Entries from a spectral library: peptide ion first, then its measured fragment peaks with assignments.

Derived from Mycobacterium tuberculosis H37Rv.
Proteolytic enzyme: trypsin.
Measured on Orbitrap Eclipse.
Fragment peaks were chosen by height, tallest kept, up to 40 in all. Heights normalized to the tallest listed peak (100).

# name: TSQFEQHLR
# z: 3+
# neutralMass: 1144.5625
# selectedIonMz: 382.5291
  110.071: 28 <imm H>
  116.071: 30
  120.081: 72 <imm F>
  136.076: 11
  143.082: 24
  158.093: 13 <y1-NH3>
  161.092: 48 <a2>
  173.129: 19
  175.119: 97 <y1>
  181.061: 20
  189.087: 15 <b2>
  213.135: 15 <y3++>
  216.098: 35 <SQ internal>
  221.104: 11
  230.129: 19
  231.113: 52
  249.098: 16
  249.124: 22
  268.160: 22
  268.652: 24 <y4-NH3++>
  282.125: 12
  288.204: 77 <y2>
  317.194: 17
  324.168: 18
  332.681: 30 <y5-H2O++>
  408.237: 14 <y3-NH3>
  415.220: 23 <y6++>
  416.263: 14
  425.263: 84 <y3>
  470.245: 30 <y7-H2O++>
  470.740: 41 <y7-NH3++>
  517.277: 13
  536.296: 34 <y4-NH3>
  553.322: 97 <y4>
  647.328: 16
  664.348: 26 <y5-H2O>
  665.343: 22 <y5-NH3>
  682.364: 100 <y5>
  812.408: 13 <y6-NH3>
  829.433: 95 <y6>
Match confidence: firm, 99%

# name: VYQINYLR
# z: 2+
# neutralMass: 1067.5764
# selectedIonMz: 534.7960
  129.102: 14
  130.086: 8
  136.075: 66 <imm Y>
  143.117: 10
  171.149: 15
  175.119: 28 <y1>
  185.165: 24
  187.144: 8
  213.160: 8
  235.144: 56 <a2>
  263.139: 11 <b2>
  288.203: 12 <y2>
  292.130: 13 <YQ internal>
  330.191: 19
  391.199: 10 <b3>
  394.725: 20
  441.265: 13
  515.296: 11
  529.335: 17
  543.364: 16
  557.803: 11
  565.312: 40 <y4>
  593.323: 17
  615.359: 27
  642.359: 26
  643.358: 27
  676.382: 9
  678.396: 65 <y5>
  700.388: 18
  715.439: 15
  728.443: 13
  771.471: 15
  789.430: 18 <y6-NH3>
  806.456: 100 <y6>
  840.431: 10
  856.504: 35
  871.529: 27
  899.542: 10
  941.478: 8
  969.520: 30 <y7>
Match confidence: firm, 99%

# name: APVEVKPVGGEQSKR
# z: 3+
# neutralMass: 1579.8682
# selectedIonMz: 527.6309
  129.102: 47
  136.075: 34
  141.102: 40 <a2>
  149.074: 21
  157.134: 20
  169.097: 27 <b2>
  169.134: 30
  175.119: 38 <y1>
  181.657: 28
  240.098: 32
  260.107: 36
  261.155: 26
  308.184: 58
  348.205: 20
  364.192: 44
  365.156: 21
  479.260: 36 <y9++>
  492.258: 61
  495.782: 26
  503.952: 81 <y14+++>
  504.288: 84 <y14+++ iso1>
  509.252: 62
  521.274: 25
  543.307: 34 <y10++>
  592.844: 20 <y11++>
  614.393: 22
  635.323: 28
  648.859: 21 <y12-NH3++>
  657.360: 59 <y12++>
  706.898: 69 <y13++>
  708.338: 28
  727.375: 78
  731.368: 66
  734.391: 39
  761.396: 30 <y7>
  795.367: 100
  798.385: 58
  871.435: 38
  886.441: 19
  957.514: 82 <y9>
Match confidence: firm, 99%